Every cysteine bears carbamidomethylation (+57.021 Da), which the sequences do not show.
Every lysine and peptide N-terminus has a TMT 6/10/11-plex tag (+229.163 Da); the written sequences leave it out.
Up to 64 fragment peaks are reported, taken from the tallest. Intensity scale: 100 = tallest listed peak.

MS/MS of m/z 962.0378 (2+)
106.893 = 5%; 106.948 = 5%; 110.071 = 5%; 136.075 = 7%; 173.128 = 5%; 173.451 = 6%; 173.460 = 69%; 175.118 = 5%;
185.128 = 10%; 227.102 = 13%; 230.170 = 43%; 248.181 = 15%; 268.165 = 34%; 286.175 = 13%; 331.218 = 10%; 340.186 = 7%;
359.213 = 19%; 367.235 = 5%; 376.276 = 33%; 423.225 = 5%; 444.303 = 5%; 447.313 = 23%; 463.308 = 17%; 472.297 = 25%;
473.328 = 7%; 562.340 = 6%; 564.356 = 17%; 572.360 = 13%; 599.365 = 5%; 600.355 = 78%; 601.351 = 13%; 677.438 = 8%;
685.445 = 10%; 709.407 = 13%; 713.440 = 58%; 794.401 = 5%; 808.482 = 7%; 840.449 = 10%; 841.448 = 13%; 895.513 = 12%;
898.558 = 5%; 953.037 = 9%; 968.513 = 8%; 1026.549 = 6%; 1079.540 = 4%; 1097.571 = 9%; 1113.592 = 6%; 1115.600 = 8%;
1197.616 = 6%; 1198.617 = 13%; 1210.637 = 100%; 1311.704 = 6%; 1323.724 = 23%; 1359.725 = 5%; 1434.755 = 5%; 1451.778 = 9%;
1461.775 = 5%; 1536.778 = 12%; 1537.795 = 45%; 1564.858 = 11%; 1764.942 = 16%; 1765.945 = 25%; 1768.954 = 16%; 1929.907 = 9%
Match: ELQLPSMSMLTSK
P(correct): 0.99
Could also be: none
Chemical formula: C78[13C]8H149N17[15N]2O25S2
Precursor error: -0.6 ppm
Bond coverage: 12 of 12
Neutral mass: 1922.061 Da
Residues the ladder does not order: none
Identified fragments:
106.893 = 5% unknown; 106.948 = 5% unknown; 110.071 = 5% unknown; 136.075 = 7% unknown; 173.128 = 5% unknown; 173.451 = 6% unknown; 173.460 = 69% unknown; 175.118 = 5% unknown;
185.128 = 10% unknown; 227.102 = 13% unknown; 230.170 = 43% cleaved tag; 248.181 = 15% unknown; 268.165 = 34% unknown; 286.175 = 13% unknown; 331.218 = 10% a(1); 340.186 = 7% unknown;
359.213 = 19% b(1); 367.235 = 5% unknown; 376.276 = 33% y(1); 423.225 = 5% unknown; 444.303 = 5% a(2); 447.313 = 23% unknown; 463.308 = 17% y(2); 472.297 = 25% b(2);
473.328 = 7% unknown; 562.340 = 6% unknown; 564.356 = 17% y(3); 572.360 = 13% a(3); 599.365 = 5% unknown; 600.355 = 78% b(3); 601.351 = 13% unknown; 677.438 = 8% y(4);
685.445 = 10% a(4); 709.407 = 13% unknown; 713.440 = 58% b(4); 794.401 = 5% unknown; 808.482 = 7% y(5); 840.449 = 10% unknown; 841.448 = 13% unknown; 895.513 = 12% y(6);
898.558 = 5% unknown; 953.037 = 9% prec-H2O++; 968.513 = 8% unknown; 1026.549 = 6% y(7); 1079.540 = 4% unknown; 1097.571 = 9% unknown; 1113.592 = 6% y(8); 1115.600 = 8% b(8);
1197.616 = 6% unknown; 1198.617 = 13% unknown; 1210.637 = 100% y(9); 1311.704 = 6% unknown; 1323.724 = 23% y(10); 1359.725 = 5% b(10); 1434.755 = 5% y(11)-NH3; 1451.778 = 9% y(11);
1461.775 = 5% unknown; 1536.778 = 12% unknown; 1537.795 = 45% unknown; 1564.858 = 11% y(12); 1764.942 = 16% unknown; 1765.945 = 25% unknown; 1768.954 = 16% unknown; 1929.907 = 9% unknown

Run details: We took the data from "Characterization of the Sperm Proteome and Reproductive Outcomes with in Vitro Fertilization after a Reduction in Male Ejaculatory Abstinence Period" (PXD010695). The sample derives from Homo sapiens. Recorded for this sample: material: sperm from semen; clinical group: normal. Peptides were generated by digestion with trypsin. The instrument in this experiment was Orbitrap Fusion; ions were fragmented by HCD.